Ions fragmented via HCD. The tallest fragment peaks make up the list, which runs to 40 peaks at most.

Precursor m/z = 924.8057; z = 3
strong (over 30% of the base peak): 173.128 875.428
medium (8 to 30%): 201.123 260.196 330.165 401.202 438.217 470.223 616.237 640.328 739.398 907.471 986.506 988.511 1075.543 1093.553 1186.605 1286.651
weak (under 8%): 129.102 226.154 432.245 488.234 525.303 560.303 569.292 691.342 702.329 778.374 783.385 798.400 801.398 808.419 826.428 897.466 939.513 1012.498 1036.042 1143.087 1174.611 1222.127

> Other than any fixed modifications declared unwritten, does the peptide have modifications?
No, none.

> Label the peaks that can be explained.
260.20 (y2+ +LK), 432.25 (y4+ +GD), 560.30 (y5+ +Q), 691.34 (y6+ +M), 778.37 (y7+ +S), 875.43 (y8+ +P), 438.22 (y8++), 988.51 (y9+ +L), 1075.54 (y10+ +S), 1174.61 (y11+ +V), 907.47 (y17++), 986.51 (y19++ +SA), 1036.04 (y20++ +V), 1093.55 (y21++ +D), 1143.09 (y22++ +V), 1186.61 (y23++ +S), 1222.13 (y24++ +A), 1286.65 (y25++ +E), 201.12 (b2+ +SI), 330.17 (b3+ +E), 401.20 (b4+ +A), 488.23 (b5+ +S), 702.33 (b7+ +VD), 801.40 (b8+ +V), 129.10 (y1-H2O+), 470.22 (b5-H2O+), 569.29 (b6-H2O+), 783.39 (b8-H2O+), 173.13 (a2+), 226.15 (internal PK), 525.30 (internal PKVEA), 616.24 (internal PSMQGD), 640.33 (internal PKVEAD)

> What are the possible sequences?
SIEASVDVSAPKVEADVSLPSMQGDLK (99%)